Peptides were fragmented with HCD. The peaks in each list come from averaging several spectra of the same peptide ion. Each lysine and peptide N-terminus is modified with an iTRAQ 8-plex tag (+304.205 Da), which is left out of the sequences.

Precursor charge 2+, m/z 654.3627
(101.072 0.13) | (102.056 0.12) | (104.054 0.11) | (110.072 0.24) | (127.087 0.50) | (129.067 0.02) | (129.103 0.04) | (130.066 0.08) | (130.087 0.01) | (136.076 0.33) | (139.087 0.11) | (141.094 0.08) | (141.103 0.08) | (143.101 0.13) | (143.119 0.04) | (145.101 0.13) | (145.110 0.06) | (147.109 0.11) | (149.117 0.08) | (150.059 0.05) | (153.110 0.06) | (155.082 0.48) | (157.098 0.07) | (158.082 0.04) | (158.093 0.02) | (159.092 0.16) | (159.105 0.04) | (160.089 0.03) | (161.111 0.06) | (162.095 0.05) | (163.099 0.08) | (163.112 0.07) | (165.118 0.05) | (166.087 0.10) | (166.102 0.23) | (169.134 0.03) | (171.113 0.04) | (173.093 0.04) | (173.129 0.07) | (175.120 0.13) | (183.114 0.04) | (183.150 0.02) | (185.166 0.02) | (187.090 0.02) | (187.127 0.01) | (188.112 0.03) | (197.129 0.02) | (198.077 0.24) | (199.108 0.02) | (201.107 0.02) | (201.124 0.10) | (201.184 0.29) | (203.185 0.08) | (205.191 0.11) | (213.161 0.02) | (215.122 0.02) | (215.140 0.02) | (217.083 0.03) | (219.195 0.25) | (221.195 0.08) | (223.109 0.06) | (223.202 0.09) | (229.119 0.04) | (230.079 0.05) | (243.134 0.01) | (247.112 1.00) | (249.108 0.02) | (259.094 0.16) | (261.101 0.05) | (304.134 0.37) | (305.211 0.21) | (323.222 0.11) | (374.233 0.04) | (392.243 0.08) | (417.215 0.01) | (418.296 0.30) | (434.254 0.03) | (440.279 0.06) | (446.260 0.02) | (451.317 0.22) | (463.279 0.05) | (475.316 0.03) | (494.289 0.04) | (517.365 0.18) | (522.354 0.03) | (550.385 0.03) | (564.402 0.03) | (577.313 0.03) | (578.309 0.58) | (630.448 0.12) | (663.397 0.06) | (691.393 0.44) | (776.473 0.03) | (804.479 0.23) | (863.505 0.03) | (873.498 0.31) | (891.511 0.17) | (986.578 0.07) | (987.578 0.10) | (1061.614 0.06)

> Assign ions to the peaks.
{"150.059": "y1 +M", "247.112": "y2 +P", "304.134": "y3 +G", "417.215": "y4 +I", "392.243": "b1 +S", "463.279": "b2 +A", "578.309": "b3 +D", "691.393": "b4 +L", "804.479": "b5 +I", "891.511": "b6 +S", "1061.614": "b8 +IG", "873.498": "b6-18", "986.578": "b7-18", "663.397": "a4", "776.473": "a5", "863.505": "a6", "104.054": "imm(M)", "305.211": "intact tag"}

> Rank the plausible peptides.
SADLISIGPM
P(correct): 99%

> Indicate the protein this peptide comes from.
Phosphate acetyltransferase (pta, P0A9M8), residues 670 to 679.

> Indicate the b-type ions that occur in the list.
b1, b2, b3, b4, b5, b6 and b8.

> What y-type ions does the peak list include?
y1, y2, y3 and y4.

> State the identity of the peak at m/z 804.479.
The ion at m/z 804.479 is b5, corresponding to the first 5 residues (SADLI), charge 1+.